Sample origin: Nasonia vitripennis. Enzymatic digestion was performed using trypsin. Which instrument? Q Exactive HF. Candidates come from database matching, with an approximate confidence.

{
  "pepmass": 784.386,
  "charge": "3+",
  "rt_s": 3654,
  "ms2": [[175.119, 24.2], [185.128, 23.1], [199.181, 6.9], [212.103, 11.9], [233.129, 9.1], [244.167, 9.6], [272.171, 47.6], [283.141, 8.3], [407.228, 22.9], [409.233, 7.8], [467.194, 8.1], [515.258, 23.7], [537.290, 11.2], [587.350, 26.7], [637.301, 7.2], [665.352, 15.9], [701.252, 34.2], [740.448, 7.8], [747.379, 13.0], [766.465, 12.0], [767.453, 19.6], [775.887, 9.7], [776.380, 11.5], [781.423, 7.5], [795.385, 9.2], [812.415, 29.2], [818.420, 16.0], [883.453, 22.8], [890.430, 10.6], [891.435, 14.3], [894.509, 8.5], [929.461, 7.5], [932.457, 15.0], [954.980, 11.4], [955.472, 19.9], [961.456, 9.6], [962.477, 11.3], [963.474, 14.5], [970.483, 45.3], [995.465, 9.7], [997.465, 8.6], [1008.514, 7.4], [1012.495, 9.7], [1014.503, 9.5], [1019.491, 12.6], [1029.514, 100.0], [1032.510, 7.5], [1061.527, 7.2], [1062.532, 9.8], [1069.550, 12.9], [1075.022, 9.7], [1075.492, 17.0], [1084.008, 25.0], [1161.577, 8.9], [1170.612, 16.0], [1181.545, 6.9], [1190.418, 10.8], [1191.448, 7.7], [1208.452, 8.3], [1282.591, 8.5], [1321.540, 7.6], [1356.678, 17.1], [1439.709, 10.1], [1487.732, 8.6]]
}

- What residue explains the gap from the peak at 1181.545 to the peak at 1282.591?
  Observed difference: 101.046. Matching residue: threonine (T). Residue mass: 101.048.

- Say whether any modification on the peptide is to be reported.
  None.

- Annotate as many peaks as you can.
  175.119 → y1
272.171 → y2
409.233 → y3
537.290 → y4
665.352 → y5
812.415 → y6
883.453 → y7
970.483 → y8
1069.550 → y9
1170.612 → y10
1356.678 → y11
1487.732 → y12
954.980 → y16(2+)
1019.491 → y17(2+)
1084.008 → y18(2+)
185.128 → b2
995.465 → b9
1181.545 → b10
1282.591 → b11
795.385 → y6-NH3
1075.022 → y18-H2O(2+)
1075.492 → y18-NH3(2+)

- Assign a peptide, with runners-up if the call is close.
  AIEEGINHMWTVSAFQQHPR [0.99]

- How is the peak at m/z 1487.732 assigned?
  Peak m/z 1487.732 -> y12: the last 12 residues (MWTVSAFQQHPR), charge 1+.

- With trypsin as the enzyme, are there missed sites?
  No missed sites.